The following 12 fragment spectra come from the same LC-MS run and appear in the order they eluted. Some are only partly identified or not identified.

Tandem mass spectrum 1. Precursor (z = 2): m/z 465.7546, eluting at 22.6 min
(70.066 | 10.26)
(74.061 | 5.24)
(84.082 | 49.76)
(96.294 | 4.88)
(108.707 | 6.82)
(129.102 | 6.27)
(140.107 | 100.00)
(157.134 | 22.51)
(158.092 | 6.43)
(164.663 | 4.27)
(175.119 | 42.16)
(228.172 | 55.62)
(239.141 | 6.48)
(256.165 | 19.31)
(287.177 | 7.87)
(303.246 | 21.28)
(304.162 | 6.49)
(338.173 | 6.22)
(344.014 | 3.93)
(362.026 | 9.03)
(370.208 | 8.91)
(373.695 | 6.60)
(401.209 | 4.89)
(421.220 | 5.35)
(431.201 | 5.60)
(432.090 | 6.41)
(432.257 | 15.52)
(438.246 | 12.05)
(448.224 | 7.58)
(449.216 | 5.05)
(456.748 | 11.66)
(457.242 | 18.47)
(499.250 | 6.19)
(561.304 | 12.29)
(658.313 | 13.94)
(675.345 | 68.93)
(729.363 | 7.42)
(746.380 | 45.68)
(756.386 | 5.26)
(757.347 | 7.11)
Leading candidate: K[Propionyl]ANEKER
Conf.: 0.50
Lower-ranked matches: [Propionyl]-KANEKER (0.40)
Localization is not certain.
Fragment annotation (first sequence): Imm-K-NH3 = 84.082, a1 = 157.134, y1-NH3 = 158.092, y1 = 175.119, a2 = 228.172, b2-NH3 = 239.141, b2 = 256.165, y2 = 304.162, y5++ = 338.173, b3 = 370.208, y6++ = 373.695, y3 = 432.257, precursor-H2O++ = 456.748, precursor-NH3++ = 457.242, b4 = 499.250, y4 = 561.304, y5-NH3 = 658.313, y5 = 675.345, y6-NH3 = 729.363, y6 = 746.380, b6 = 756.386

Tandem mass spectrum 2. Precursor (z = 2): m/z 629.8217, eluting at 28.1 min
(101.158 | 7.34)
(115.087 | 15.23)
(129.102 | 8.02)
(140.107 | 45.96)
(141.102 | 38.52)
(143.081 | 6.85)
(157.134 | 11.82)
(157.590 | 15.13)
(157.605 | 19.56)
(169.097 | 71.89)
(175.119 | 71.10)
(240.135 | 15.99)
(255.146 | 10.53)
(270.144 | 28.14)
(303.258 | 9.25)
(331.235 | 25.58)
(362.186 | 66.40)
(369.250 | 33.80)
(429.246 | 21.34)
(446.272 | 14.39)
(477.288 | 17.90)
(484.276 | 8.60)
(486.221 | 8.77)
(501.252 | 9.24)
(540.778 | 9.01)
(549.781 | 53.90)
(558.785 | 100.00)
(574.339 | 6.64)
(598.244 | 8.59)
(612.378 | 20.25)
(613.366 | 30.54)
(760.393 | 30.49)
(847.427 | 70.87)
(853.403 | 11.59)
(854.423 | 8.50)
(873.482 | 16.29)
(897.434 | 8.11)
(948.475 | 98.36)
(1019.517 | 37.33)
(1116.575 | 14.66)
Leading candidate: AAPATSEGQSK[Propionyl]R
Conf.: 0.90
Lower-ranked matches: nothing close
Calculated monoisotopic mass: 1257.6313 Da
Error: -2.0 ppm
Backbone bonds with an ion: 7 of 11
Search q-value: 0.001
Order not shown by the fragments: E7-Q9, S10-K11
Fragment annotation: a2 = 115.087, internal AP-CO = 141.102, b2 = 143.081, internal AP = 169.097, y1 = 175.119, b3 = 240.135, internal PAT = 270.144, y3-NH3 = 429.246, y3 = 446.272, internal PATSE = 486.221, y9-H2O++ = 501.252, y10-H2O++ = 549.781, y10++ = 558.785, y6 = 760.393, y7 = 847.427, y8 = 948.475, y9 = 1019.517

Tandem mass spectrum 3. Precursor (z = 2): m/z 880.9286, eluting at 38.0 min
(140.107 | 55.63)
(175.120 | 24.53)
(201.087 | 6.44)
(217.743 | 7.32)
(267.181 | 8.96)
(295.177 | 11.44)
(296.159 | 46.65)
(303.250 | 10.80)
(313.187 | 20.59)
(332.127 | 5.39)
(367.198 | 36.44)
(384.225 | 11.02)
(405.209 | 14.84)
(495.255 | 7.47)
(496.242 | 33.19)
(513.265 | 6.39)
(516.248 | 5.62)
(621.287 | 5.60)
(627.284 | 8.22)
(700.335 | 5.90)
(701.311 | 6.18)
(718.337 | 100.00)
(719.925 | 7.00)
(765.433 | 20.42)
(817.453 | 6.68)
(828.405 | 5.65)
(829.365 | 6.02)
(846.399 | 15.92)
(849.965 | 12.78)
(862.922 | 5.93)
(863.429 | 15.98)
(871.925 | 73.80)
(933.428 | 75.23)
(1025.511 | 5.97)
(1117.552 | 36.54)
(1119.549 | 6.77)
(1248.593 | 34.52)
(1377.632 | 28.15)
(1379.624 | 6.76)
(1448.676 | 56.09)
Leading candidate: QK[Propionyl]AEMK[Propionyl]SQPSETER
Conf.: 0.90
Lower-ranked matches: nothing close
Calculated monoisotopic mass: 1759.8411 Da
Error: +0.9 ppm
Backbone bonds with an ion: 10 of 13
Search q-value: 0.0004
Order not shown by the fragments: Q1-K2, S10-E11, T12-E13
Fragment annotation: y1 = 175.120, internal AE = 201.087, b2-H2O = 295.177, b2-NH3 = 296.159, b2 = 313.187, internal AEM = 332.127, b3-NH3 = 367.198, b3 = 384.225, y3 = 405.209, b4-H2O = 495.255, b4-NH3 = 496.242, b4 = 513.265, y4-H2O = 516.248, y5 = 621.287, b5-NH3 = 627.284, y6-H2O = 700.335, y6-NH3 = 701.311, y6 = 718.337, y7-NH3 = 829.365, y7 = 846.399, precursor-H2O++ = 871.925, y8 = 933.428, b8-H2O = 1025.511, y9 = 1117.552, y10 = 1248.593, y11 = 1377.632, y12 = 1448.676

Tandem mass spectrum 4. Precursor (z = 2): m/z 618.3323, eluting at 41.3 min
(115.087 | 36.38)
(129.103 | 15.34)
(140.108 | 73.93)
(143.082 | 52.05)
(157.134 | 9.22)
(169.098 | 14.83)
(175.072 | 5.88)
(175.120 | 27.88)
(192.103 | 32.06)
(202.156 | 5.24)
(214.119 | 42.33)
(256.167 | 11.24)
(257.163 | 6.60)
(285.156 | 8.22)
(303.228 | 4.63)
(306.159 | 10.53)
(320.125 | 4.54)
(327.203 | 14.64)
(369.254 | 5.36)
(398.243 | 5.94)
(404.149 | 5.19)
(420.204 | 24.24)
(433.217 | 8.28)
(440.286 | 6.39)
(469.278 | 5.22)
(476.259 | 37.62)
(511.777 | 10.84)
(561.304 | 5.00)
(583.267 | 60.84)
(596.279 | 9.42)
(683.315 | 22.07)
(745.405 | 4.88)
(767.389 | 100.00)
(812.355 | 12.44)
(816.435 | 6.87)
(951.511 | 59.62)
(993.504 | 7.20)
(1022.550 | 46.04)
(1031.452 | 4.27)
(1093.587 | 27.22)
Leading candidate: AAAAK[Propionyl]K[Propionyl]YNMR
Conf.: 0.90
Lower-ranked matches: nothing close
Calculated monoisotopic mass: 1234.6492 Da
Error: +0.7 ppm
Backbone bonds with an ion: 8 of 9
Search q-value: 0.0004
Order not shown by the fragments: none
Fragment annotation: a2 = 115.087, b2 = 143.082, y1 = 175.120, b3 = 214.119, internal AK[Propionyl] = 256.167, a4 = 257.163, b4 = 285.156, y2 = 306.159, b6++ = 327.203, internal K[Propionyl]K[Propionyl] = 369.254, internal AAAK[Propionyl] = 398.243, y3 = 420.204, internal AK[Propionyl]K[Propionyl] = 440.286, b5 = 469.278, y6++ = 476.259, y7++ = 511.777, y4 = 583.267, y5 = 767.389, y6 = 951.511, y7 = 1022.550, y8 = 1093.587

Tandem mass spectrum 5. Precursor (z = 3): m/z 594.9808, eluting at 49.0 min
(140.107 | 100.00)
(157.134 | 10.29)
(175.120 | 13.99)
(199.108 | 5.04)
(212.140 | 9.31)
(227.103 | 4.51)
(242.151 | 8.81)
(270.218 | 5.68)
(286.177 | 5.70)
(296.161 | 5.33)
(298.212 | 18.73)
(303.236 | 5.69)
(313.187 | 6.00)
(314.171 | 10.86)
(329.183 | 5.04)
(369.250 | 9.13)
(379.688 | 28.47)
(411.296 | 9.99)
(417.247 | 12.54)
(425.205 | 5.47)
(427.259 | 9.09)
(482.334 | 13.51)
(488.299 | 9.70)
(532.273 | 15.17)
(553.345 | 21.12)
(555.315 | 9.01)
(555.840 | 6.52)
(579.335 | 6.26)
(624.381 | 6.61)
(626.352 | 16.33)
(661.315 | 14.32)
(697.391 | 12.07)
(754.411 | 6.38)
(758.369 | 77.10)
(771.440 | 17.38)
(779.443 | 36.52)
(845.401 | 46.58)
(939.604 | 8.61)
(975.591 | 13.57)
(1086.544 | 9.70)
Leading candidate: [Propionyl]-KELQAAGK[Propionyl]SPEDLER
Conf.: 0.60
Lower-ranked matches: K[Propionyl]ELQAAGK[Propionyl]SPEDLER (0.30)
Localization is not certain.
Fragment annotation (first sequence): a1 = 157.134, y1 = 175.120, internal PE-CO = 199.108, internal PE = 227.103, internal LQ = 242.151, a2 = 286.177, b2-H2O = 296.161, internal LQA = 313.187, b2 = 314.171, internal GK[Propionyl]S = 329.183, y6++ = 379.688, y3 = 417.247, b3 = 427.259, y4 = 532.273, b4 = 555.315, b5 = 626.352, y5 = 661.315, b6 = 697.391, b7 = 754.411, y6 = 758.369, y7 = 845.401, y9 = 1086.544

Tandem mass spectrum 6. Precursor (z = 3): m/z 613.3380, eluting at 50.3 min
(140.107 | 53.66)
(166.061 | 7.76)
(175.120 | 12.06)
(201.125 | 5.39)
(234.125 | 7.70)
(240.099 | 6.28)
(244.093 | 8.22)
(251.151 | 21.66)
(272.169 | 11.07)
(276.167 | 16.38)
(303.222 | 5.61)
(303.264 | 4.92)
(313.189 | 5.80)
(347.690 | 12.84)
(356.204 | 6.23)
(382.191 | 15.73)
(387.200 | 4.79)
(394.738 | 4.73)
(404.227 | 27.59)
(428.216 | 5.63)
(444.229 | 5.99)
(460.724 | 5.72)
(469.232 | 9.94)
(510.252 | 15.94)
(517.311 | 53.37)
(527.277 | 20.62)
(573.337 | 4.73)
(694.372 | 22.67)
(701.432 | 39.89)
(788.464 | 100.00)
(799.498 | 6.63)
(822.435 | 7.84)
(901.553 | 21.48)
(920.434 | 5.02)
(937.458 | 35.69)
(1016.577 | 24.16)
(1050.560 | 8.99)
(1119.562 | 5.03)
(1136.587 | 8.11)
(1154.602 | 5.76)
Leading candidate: IHMQK[Propionyl]QDLSK[Propionyl]LQTR
Conf.: 0.90
Lower-ranked matches: nothing close
Calculated monoisotopic mass: 1836.9880 Da
Error: +2.3 ppm
Backbone bonds with an ion: 12 of 13
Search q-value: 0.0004
Order not shown by the fragments: I1-H2
Fragment annotation: y1 = 175.120, internal LS = 201.125, internal QD = 244.093, b2 = 251.151, y2 = 276.167, internal QK[Propionyl] = 313.189, b5++ = 347.690, b3 = 382.191, y3-NH3 = 387.200, y6++ = 394.738, y3 = 404.227, internal K[Propionyl]QD = 428.216, internal MQK[Propionyl] = 444.229, b7-NH3++ = 460.724, b7++ = 469.232, b4 = 510.252, y4 = 517.311, b5 = 694.372, y5 = 701.432, y6 = 788.464, b6 = 822.435, y7 = 901.553, b7-NH3 = 920.434, b7 = 937.458, y8 = 1016.577, b9-H2O = 1119.562

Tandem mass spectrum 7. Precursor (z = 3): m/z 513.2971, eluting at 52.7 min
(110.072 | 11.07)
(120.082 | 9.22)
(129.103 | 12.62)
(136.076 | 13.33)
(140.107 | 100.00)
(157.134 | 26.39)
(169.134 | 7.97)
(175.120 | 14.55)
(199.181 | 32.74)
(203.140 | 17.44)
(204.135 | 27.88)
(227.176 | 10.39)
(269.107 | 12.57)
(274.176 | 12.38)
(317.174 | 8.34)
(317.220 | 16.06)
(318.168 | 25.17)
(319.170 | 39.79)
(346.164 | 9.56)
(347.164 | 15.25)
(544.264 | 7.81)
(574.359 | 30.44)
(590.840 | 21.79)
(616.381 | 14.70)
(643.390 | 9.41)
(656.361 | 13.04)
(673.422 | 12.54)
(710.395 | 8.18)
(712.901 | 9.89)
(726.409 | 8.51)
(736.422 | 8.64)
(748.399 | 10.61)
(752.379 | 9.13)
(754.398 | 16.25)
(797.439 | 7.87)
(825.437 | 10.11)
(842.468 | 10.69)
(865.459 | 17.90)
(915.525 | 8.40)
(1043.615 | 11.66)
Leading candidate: LLMHGK[Propionyl]EVGSIIGK
Conf.: 0.90
Lower-ranked matches: nothing close
Calculated monoisotopic mass: 1536.8698 Da
Error: -0.2 ppm
Backbone bonds with an ion: 9 of 13
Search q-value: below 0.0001
Order not shown by the fragments: G5-K6, G9-I11, G13-K14
Fragment annotation: Imm-H = 110.072, y1-H2O = 129.103, a2 = 199.181, y2 = 204.135, b2 = 227.176, y3 = 317.220, y6 = 574.359, y11++ = 590.840, y12++ = 656.361, y7 = 673.422, y13++ = 712.901, b6 = 736.422, b7 = 865.459, y10 = 1043.615

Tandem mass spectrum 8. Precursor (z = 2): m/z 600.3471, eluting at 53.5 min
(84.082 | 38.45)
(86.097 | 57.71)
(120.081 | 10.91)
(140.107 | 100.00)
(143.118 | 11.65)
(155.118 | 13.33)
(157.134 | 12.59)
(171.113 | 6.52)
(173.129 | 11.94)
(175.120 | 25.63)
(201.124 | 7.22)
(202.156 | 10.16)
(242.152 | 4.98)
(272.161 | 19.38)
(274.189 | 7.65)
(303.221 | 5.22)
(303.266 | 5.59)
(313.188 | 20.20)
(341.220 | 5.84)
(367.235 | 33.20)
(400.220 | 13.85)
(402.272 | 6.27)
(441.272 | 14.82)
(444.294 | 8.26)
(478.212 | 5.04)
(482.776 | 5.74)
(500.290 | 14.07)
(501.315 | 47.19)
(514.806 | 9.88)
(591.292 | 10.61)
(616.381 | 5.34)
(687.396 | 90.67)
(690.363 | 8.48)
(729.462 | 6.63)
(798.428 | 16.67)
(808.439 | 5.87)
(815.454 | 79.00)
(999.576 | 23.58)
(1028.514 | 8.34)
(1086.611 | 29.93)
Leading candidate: ISK[Propionyl]QWGGLVR
Conf.: 0.90
Lower-ranked matches: nothing close
Calculated monoisotopic mass: 1198.6822 Da
Error: -2.2 ppm
Backbone bonds with an ion: 8 of 9
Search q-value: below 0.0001
Order not shown by the fragments: G7-L8
Fragment annotation: Imm-L/I = 86.097, internal GL-CO = 143.118, internal GL = 171.113, a2 = 173.129, y1 = 175.120, b2 = 201.124, internal SK[Propionyl] = 272.161, y2 = 274.189, internal K[Propionyl]Q = 313.188, b3-H2O = 367.235, internal SK[Propionyl]Q = 400.220, y4 = 444.294, y8++ = 500.290, y5 = 501.315, y6 = 687.396, y7-NH3 = 798.428, y7 = 815.454, y8 = 999.576, y9 = 1086.611

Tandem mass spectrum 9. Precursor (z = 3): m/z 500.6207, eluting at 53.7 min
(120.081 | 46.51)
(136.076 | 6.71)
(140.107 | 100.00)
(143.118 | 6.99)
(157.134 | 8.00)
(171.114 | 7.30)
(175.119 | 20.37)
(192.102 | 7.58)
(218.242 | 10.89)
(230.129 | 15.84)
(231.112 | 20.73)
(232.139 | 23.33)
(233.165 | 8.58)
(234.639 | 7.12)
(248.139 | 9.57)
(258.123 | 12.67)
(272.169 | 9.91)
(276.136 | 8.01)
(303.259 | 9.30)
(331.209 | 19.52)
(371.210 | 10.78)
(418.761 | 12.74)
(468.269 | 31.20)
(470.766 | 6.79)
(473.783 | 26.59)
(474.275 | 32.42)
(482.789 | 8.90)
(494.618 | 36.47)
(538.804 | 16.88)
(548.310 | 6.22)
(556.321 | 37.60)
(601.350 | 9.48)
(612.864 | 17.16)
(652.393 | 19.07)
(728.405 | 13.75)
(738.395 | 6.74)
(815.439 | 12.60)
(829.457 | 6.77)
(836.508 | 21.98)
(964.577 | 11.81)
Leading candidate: QFLFQK[Propionyl]K[Propionyl]HVGR
Conf.: 0.90
Lower-ranked matches: nothing close
Calculated monoisotopic mass: 1498.8409 Da
Error: -0.4 ppm
Backbone bonds with an ion: 9 of 10
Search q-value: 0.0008
Order not shown by the fragments: Q1-F2
Fragment annotation: Imm-F = 120.081, y1 = 175.119, y2 = 232.139, y4++ = 234.639, a2 = 248.139, b2-H2O = 258.123, b2 = 276.136, y3 = 331.209, b3-H2O = 371.210, y6++ = 418.761, y4 = 468.269, y7-NH3++ = 474.275, y7++ = 482.789, precursor-H2O+++ = 494.618, y8++ = 556.321, y9++ = 612.864, y5 = 652.393, y6 = 836.508, y7 = 964.577

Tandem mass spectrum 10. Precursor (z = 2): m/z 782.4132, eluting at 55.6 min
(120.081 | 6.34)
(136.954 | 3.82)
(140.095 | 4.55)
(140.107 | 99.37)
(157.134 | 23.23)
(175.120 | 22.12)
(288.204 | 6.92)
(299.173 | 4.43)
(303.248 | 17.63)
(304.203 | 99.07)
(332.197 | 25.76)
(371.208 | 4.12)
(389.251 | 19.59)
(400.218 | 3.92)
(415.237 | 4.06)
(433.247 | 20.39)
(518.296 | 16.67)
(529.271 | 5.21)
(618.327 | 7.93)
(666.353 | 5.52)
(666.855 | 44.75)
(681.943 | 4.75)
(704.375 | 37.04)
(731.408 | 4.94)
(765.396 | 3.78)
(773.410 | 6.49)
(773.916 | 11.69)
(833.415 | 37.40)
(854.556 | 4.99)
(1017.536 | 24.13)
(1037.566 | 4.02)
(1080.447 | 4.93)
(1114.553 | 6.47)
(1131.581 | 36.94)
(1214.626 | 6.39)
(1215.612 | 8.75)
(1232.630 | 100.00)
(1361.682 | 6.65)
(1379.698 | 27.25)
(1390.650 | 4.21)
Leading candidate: K[Propionyl]FTNK[Propionyl]EWETIR
Conf.: 0.90
Lower-ranked matches: nothing close
Calculated monoisotopic mass: 1562.8093 Da
Error: +1.6 ppm
Backbone bonds with an ion: 10 of 10
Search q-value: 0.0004
Order not shown by the fragments: none
Fragment annotation: Imm-F = 120.081, a1 = 157.134, y1 = 175.120, y2 = 288.204, internal NK[Propionyl] = 299.173, a2 = 304.203, b2 = 332.197, y3 = 389.251, internal TNK[Propionyl] = 400.218, b3-H2O = 415.237, b3 = 433.247, y4 = 518.296, y5 = 704.375, b5 = 731.408, precursor-H2O++ = 773.410, precursor-H2O++ M+1 = 773.916, y6 = 833.415, y7 = 1017.536, y8-NH3 = 1114.553, y8 = 1131.581, y9-H2O = 1214.626, y9-NH3 = 1215.612, y9 = 1232.630, y10-H2O = 1361.682, y10 = 1379.698

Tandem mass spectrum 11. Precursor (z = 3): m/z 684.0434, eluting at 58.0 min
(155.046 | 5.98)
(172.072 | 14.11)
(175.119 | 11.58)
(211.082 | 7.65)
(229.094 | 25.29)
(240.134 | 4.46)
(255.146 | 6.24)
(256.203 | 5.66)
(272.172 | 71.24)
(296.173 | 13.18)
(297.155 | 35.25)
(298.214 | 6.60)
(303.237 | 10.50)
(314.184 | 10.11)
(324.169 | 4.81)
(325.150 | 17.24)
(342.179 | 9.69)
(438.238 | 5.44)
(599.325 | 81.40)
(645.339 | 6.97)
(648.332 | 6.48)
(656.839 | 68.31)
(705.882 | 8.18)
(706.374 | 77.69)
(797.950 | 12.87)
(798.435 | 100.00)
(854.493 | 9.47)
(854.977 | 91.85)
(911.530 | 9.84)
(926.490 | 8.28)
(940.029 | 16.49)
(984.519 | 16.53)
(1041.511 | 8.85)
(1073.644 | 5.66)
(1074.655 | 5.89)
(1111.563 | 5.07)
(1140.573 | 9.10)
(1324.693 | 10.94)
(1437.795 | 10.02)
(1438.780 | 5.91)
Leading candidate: GNGLIK[Carbamidomethyl]VNGRPLEMIEPR
Conf.: 0.90
Lower-ranked matches: nothing close
Calculated monoisotopic mass: 2049.1153 Da
Error: -3.4 ppm
Backbone bonds with an ion: 10 of 17
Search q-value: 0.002
Order not shown by the fragments: G1-N2, V7-N8, G9-R10, P11-E13, M14-E16
Fragment annotation: b2-NH3 = 155.046, b2 = 172.072, y1 = 175.119, b3-H2O = 211.082, b3 = 229.094, y2-NH3 = 255.146, y2 = 272.172, a4 = 314.184, b4-H2O = 324.169, b4-NH3 = 325.150, b4 = 342.179, b5-NH3 = 438.238, y10++ = 599.325, y5 = 645.339, y12++ = 705.882, y13++ = 798.435, y14++ = 854.977, y15++ = 911.530, y16++ = 940.029, y8 = 984.519

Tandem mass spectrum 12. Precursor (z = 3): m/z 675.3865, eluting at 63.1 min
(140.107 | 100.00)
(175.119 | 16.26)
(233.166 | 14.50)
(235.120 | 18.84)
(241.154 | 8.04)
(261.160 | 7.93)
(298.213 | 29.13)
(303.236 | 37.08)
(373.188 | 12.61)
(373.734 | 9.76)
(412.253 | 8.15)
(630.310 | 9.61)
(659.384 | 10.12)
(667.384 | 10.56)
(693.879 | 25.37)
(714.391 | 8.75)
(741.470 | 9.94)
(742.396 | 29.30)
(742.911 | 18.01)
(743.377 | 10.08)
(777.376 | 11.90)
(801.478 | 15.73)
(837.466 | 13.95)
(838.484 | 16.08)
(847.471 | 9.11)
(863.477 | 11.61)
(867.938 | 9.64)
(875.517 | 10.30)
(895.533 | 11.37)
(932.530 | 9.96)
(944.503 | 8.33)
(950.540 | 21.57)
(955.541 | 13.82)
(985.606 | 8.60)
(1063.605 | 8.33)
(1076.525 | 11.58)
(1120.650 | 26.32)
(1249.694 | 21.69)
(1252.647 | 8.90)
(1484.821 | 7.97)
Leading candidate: LK[Propionyl]LEPHEGLLLRFPYAA selected as M+1
Conf.: 0.90
Lower-ranked matches: nothing close
Calculated monoisotopic mass: 2022.1302 Da
Backbone bonds with an ion: 8 of 16
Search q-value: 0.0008
Order not shown by the fragments: L3-E4, G8-L9, L11-A17
Fragment annotation: b2 = 298.213, y12++ = 693.879, y13++ = 742.396, y7 = 837.466, y15++ = 863.477, y8 = 950.540, y16++ = 955.541, y10 = 1120.650, y11 = 1249.694

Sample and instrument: The sample derives from Homo sapiens. Experimental condition: strain: U2OS; material: cells (histone gel bands from total extract). Enzyme used for proteolysis: trypsin. The peptide ions were fragmented by HCD; the mass spectrometer was Q Exactive HF.